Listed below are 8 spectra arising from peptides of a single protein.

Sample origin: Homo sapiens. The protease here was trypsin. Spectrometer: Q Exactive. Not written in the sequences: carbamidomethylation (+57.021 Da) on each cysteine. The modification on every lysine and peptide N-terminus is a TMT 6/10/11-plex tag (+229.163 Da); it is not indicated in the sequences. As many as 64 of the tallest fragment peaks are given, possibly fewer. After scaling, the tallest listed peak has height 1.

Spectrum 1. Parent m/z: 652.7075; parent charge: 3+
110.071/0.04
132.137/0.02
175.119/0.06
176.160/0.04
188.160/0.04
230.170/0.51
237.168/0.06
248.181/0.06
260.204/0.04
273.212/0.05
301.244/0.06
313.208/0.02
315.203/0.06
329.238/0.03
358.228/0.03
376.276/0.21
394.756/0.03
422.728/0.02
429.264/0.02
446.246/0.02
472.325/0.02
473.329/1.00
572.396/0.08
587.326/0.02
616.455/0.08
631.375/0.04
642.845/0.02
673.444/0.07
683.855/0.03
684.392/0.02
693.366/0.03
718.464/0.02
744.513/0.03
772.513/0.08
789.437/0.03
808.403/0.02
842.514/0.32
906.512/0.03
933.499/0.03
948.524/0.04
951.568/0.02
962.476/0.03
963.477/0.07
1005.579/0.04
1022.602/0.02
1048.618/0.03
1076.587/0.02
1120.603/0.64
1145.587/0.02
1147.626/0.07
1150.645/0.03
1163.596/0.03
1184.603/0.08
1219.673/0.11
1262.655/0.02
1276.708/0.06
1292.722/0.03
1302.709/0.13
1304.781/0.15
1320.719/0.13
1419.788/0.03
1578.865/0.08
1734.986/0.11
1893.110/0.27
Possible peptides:
* M(+15.99)KGDYDVTVPK	99%
Labelled peaks: y_1 376.28, y_2 473.33, y_2++ 237.17, y_3 572.40, y_4 673.44, y_5 772.51, b_4 906.51, b_6 1184.60, y_8-H2O 1147.63, b_4-CH4SO 842.51, b_5-CH4SO 1005.58, b_6-CH4SO 1120.60, b_7-CH4SO 1219.67, b_8-CH4SO 1320.72, b_8-H2O++ 683.86, b_9-CH4SO 1419.79, parent-CH4SO+++ 631.38, intact tag 230.17

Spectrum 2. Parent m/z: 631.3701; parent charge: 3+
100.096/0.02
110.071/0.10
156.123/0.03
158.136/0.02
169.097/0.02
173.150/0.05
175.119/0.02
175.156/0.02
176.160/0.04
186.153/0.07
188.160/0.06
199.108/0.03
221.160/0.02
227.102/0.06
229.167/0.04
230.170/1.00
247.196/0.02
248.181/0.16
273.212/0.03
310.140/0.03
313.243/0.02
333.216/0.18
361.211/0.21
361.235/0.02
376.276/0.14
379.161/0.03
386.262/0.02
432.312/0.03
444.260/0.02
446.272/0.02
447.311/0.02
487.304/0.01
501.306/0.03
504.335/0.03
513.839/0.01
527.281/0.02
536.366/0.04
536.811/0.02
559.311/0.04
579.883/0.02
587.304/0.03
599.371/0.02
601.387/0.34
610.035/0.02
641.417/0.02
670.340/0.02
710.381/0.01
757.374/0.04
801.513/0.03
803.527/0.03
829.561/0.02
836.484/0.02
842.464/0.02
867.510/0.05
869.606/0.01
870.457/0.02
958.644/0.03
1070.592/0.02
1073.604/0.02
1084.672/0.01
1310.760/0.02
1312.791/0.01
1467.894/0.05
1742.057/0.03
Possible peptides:
* MPEM(+15.99)SIKPQK	99%
Labelled peaks: y_1 376.28, y_2 504.34, y_3 601.39, y_4 958.64, y_5++ 536.37, y_6++ 579.88, b_1 361.21, b_3 587.30, y_2-NH3 487.30, y_9-CH4SO 1467.89, b_4-CH4SO 670.34, b_5-CH4SO 757.37, b_6-CH4SO 870.46, a_1 333.22, a_3 559.31, parent-CH4SO+++ 610.04, intact tag 230.17

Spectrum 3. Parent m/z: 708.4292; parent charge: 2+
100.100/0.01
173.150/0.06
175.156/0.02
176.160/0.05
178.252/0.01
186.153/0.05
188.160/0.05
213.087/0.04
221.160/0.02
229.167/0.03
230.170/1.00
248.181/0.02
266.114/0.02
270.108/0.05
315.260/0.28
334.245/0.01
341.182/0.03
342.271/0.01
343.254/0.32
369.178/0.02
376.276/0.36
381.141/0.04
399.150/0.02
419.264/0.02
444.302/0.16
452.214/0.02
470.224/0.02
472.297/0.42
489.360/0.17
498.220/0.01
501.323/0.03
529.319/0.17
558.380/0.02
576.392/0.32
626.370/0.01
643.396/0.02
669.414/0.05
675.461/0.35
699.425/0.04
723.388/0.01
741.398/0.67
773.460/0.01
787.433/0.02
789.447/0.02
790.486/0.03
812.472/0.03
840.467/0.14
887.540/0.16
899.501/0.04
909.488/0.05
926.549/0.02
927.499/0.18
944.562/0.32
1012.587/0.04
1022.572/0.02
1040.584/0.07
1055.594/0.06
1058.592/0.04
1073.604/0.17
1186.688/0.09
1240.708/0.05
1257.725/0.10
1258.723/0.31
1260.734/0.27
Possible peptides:
* LEGPDVSLK	99%
Labelled peaks: y_1 376.28, y_2 489.36, y_3 576.39, y_4 675.46, y_5 790.49, y_6 887.54, y_7 944.56, y_8 1073.60, b_1 343.25, b_2 472.30, b_3 529.32, b_4 626.37, b_5 741.40, b_6 840.47, b_7 927.50, b_8 1040.58, y_3-H2O 558.38, y_5-NH3 773.46, y_7-H2O 926.55, y_8-H2O 1055.59, b_5-H2O 723.39, b_7-H2O 909.49, b_8-H2O 1022.57, a_1 315.26, a_2 444.30, a_3 501.32, a_6 812.47, a_7 899.50, a_8 1012.59, parent-H2O++ 699.43, internal PD 213.09, internal GPD 270.11, internal GPDV 369.18, internal EGPD 399.15, intact tag 230.17

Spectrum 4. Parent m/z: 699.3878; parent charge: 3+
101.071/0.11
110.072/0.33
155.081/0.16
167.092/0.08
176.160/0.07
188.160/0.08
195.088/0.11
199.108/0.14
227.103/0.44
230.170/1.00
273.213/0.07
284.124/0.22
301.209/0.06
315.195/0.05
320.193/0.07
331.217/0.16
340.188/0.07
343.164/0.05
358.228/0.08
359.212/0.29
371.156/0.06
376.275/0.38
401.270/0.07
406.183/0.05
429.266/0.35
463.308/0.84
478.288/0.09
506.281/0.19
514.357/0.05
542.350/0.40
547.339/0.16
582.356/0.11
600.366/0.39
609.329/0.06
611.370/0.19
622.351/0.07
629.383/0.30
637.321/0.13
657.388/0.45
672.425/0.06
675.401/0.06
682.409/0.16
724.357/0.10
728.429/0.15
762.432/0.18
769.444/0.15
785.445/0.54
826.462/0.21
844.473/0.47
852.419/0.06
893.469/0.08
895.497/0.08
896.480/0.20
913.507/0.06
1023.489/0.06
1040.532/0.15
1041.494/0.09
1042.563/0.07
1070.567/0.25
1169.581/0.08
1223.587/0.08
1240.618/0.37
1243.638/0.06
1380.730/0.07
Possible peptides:
* AGAISASGPELQGAGHSK	99%
Labelled peaks: y_1 376.28, y_2 463.31, y_3 600.37, y_4 657.39, y_5 728.43, y_6 785.45, y_7 913.51, b_1 301.21, b_2 358.23, b_3 429.27, b_4 542.35, b_5 629.38, b_8 844.47, b_10 1070.57, y_3-H2O 582.36, y_4-H2O++ 320.19, y_7-H2O 895.50, y_7-NH3 896.48, b_5-H2O 611.37, b_6-H2O 682.41, b_7-H2O 769.44, b_8-H2O 826.46, a_1 273.21, a_3 401.27, a_4 514.36, internal GP 155.08, internal GH-CO 167.09, internal GH 195.09, internal PE-CO 199.11, internal PE 227.10, internal GPE 284.12, internal PEL 340.19, internal SGPE 371.16, Imm-Q 101.07, Imm-H 110.07, intact tag 230.17

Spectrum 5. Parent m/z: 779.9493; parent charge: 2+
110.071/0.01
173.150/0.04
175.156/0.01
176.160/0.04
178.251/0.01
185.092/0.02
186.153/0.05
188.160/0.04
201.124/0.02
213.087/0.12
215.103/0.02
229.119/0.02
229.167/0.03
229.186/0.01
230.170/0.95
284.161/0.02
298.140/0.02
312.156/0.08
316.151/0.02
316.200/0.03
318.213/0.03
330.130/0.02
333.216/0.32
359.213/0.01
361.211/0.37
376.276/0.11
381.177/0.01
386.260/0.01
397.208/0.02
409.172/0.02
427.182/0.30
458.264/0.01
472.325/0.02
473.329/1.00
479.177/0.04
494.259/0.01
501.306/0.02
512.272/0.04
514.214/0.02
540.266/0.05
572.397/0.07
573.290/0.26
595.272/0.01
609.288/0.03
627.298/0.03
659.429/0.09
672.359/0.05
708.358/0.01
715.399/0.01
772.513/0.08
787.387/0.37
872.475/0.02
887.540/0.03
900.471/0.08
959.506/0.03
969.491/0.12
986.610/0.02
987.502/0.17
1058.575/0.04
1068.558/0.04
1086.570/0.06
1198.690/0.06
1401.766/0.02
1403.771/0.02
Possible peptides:
* MPDVDISVPK	99%
Labelled peaks: y_1 376.28, y_2 473.33, y_3 572.40, y_4 659.43, y_5 772.51, y_6 887.54, y_7 986.61, y_9 1198.69, b_1 361.21, b_2 458.26, b_3 573.29, b_4 672.36, b_5 787.39, b_6 900.47, b_7 987.50, b_8 1086.57, b_7-H2O 969.49, b_8-H2O 1068.56, a_1 333.22, a_6 872.48, a_7 959.51, a_8 1058.58, internal PD-CO 185.09, internal IS 201.12, internal PD 213.09, internal DV 215.10, internal DI 229.12, internal SVP 284.16, internal DIS-H2O 298.14, internal PDV 312.16, internal DIS 316.15, internal DVD 330.13, internal PDVD 427.18, internal PDVDI 540.27, internal PDVDIS 627.30, intact tag 230.17

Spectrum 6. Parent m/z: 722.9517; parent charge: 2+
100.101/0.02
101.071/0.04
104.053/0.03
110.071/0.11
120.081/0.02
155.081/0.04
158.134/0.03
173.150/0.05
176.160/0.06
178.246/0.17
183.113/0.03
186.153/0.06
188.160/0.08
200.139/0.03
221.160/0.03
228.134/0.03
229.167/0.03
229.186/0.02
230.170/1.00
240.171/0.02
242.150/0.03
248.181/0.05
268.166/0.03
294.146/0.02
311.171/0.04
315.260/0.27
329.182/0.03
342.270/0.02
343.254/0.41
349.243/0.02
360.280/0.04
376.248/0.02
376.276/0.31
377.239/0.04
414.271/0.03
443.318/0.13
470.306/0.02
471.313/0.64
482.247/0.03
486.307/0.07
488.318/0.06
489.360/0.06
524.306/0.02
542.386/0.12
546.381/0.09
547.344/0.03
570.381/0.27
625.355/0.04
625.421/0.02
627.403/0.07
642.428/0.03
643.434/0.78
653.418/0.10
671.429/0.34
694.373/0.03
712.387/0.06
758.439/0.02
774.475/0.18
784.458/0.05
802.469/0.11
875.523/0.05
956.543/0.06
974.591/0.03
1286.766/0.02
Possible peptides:
* LQVTMPGIK	99%
Labelled peaks: y_1 376.28, y_2 489.36, y_3 546.38, y_4 643.43, y_5 774.48, y_6 875.52, y_7 974.59, b_1 343.25, b_2 471.31, b_3 570.38, b_4 671.43, b_5 802.47, b_7 956.54, y_4-H2O 625.42, b_4-H2O 653.42, b_5-H2O 784.46, a_1 315.26, a_2 443.32, a_3 542.39, internal PG 155.08, internal QV-CO 200.14, internal QV 228.13, internal PGI 268.17, internal QVT-H2O 311.17, internal QVT 329.18, Imm-Q 101.07, Imm-M 104.05, intact tag 230.17

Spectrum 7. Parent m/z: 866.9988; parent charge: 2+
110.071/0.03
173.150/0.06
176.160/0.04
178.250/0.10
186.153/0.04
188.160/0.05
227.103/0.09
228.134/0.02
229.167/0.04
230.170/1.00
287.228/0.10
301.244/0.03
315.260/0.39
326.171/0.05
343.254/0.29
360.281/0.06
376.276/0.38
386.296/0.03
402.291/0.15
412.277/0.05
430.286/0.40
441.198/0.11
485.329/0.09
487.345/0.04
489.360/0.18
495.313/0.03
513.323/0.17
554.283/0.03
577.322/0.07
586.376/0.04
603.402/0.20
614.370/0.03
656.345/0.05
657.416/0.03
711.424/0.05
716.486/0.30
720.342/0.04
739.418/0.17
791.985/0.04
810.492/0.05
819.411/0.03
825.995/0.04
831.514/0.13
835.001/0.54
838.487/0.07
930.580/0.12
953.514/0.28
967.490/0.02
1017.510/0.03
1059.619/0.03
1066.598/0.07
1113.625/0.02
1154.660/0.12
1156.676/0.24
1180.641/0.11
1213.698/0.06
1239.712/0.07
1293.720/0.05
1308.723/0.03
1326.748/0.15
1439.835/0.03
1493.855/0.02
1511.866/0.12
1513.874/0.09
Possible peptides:
* ISM(+15.99)PEVDLNLK	98%
Labelled peaks: y_1 376.28, y_2 489.36, y_3 603.40, y_4 716.49, y_5 831.51, y_6 930.58, y_7 1059.62, y_8 1156.68, b_1 343.25, b_2 430.29, b_3 577.32, b_7 1017.51, y_3-NH3 586.38, y_9-CH4SO 1239.71, y_10-CH4SO 1326.75, b_2-H2O 412.28, b_3-CH4SO 513.32, b_5-CH4SO 739.42, b_6-CH4SO 838.49, b_7-CH4SO 953.51, b_8-CH4SO 1066.60, b_9-CH4SO 1180.64, b_10-CH4SO 1293.72, a_1 315.26, a_2 402.29, parent-CH4SO++ 835.00, internal PEV 326.17, internal PEVD 441.20, internal PEVDL 554.28, intact tag 230.17

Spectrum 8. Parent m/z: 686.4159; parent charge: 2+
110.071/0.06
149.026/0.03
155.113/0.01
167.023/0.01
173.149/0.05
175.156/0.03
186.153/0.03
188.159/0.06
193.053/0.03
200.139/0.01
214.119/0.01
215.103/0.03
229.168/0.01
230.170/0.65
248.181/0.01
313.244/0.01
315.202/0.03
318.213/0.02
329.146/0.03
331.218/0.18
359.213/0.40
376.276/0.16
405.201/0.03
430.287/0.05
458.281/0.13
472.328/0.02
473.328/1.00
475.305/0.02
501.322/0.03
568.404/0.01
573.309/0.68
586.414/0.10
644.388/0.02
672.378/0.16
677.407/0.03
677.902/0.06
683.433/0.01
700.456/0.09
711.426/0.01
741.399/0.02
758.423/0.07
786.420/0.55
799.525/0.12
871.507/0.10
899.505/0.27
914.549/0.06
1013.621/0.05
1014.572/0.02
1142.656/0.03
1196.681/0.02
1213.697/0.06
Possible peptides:
* EVDVNLPK	99%
Labelled peaks: y_1 376.28, y_2 473.33, y_3 586.41, y_4 700.46, y_5 799.53, y_6 914.55, y_7 1013.62, b_1 359.21, b_2 458.28, b_3 573.31, b_4 672.38, b_5 786.42, b_6 899.51, y_3-H2O 568.40, y_4-NH3 683.43, a_1 331.22, a_2 430.29, a_5 758.42, a_6 871.51, parent-H2O++ 677.41, parent-NH3++ 677.90, internal VN 214.12, internal VD 215.10, internal DVN 329.15, intact tag 230.17

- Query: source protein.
  Neuroblast differentiation-associated protein AHNAK (AHNAK, Q09666).